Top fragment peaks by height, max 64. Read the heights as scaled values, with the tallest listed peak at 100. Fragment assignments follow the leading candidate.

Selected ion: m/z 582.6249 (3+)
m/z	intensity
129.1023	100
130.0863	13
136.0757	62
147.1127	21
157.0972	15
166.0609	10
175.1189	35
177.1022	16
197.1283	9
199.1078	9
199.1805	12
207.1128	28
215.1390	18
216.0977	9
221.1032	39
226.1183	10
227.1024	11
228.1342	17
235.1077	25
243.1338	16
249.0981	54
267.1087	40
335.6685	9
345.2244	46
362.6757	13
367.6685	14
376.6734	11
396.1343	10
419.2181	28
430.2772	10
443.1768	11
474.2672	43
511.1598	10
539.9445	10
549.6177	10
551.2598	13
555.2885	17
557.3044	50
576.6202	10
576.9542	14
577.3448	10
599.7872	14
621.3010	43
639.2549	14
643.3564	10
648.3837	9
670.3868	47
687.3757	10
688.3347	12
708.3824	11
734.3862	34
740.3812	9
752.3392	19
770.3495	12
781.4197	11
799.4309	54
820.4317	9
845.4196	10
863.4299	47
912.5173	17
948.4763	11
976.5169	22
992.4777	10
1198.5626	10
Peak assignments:
175.1189 y1 +R
345.2244 y3 +GL
474.2672 y4 +E
621.3010 y5 +M(+15.99)
734.3862 y6 +L
863.4299 y7 +E
976.5169 y8 +I
740.3812 y12(2+)
267.1087 b2 +EH
770.3495 b6
557.3044 y5-CH4SO
670.3868 y6-CH4SO
799.4309 y7-CH4SO
845.4196 y7-H2O
912.5173 y8-CH4SO
708.3824 y12-CH4SO(2+)
249.0981 b2-H2O
396.1343 b3-H2O
511.1598 b4-H2O
639.2549 b5-H2O
752.3392 b6-H2O
376.6734 b6-H2O(2+)
948.4763 b8-CH4SO
576.6202 precursor-H2O(3+)
576.9542 precursor-H2O(3+) isotope
Best match: EHM(+15.99)DKLIELM(+15.99)EGLR - 99%
Elemental formula: C73H124N20O25S2 | Calculated monoisotopic mass: 1744.8488 Da | Error: +2.3 ppm | Protein's organism: Coprothermobacter proteolyticus | Order not fixed by the main ion series: E1-H2, M3-L6, G12-L13

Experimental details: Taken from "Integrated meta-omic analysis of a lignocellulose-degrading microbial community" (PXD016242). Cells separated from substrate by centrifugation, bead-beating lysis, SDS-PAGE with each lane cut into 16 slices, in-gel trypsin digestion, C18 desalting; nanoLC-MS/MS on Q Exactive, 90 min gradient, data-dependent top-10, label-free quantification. Sample conditions: organism: SEM1b microbial consortium (Ruminiclostridium thermocellum, Coprothermobacter proteolyticus, Methanothermobacter thermautotrophicus and others); material: cells from culture; medium: spruce cellulose medium; time: 23 h. Digestion was done with trypsin. Peptides were fragmented with HCD and the spectra were recorded on Q Exactive.